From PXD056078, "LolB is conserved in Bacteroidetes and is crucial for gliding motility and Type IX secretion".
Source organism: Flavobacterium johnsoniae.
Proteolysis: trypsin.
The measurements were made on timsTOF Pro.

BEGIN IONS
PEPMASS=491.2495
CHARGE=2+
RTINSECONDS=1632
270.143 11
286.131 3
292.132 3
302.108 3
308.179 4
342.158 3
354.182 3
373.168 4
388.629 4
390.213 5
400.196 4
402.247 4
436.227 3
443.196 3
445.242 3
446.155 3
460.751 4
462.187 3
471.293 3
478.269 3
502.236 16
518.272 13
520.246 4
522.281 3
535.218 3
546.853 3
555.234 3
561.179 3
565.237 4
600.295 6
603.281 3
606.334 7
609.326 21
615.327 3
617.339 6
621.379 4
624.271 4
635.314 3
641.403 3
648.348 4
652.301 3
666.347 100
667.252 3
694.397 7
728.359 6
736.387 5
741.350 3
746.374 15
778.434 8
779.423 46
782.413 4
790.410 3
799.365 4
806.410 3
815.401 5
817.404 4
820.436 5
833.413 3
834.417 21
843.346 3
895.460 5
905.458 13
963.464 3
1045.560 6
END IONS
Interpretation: SDLGSEFVK
Confidence in the match: likely
Not ruled out: n/a
Peak assignments: 666.347: y6; 779.423: y7; 609.326: y5; 390.213: y7++; 373.168: b4; 648.348: y6-H2O; 522.281: y4